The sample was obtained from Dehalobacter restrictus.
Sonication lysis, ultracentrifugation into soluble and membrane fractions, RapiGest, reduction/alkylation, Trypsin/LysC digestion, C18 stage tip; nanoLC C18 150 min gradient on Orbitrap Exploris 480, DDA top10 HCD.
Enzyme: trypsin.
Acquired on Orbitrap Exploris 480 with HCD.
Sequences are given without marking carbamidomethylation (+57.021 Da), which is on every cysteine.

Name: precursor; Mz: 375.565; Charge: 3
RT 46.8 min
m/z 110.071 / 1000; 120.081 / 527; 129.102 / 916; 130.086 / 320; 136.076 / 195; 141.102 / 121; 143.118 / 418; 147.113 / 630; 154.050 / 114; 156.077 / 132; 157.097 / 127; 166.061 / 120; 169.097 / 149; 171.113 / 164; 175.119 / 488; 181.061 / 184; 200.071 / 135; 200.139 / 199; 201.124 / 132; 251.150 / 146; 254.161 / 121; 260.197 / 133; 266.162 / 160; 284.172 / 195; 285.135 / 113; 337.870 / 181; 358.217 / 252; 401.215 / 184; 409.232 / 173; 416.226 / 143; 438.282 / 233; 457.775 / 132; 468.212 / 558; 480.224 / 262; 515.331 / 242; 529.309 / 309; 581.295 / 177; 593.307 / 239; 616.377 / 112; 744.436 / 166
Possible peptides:
  IPAVQEAIKR (probable, 90%)
PTMs: none; Molecular formula: C50H89N15O14; Species: Dehalobacter restrictus; Observed mass: 1123.673 Da; Residues whose order the peaks leave open: A3-V4, E6-K9
Fragment ions: {"175.119": "y1", "200.139": "y3-NH3 2+", "337.870": "y9 3+", "744.436": "y6", "457.775": "y8 2+", "616.377": "y5"}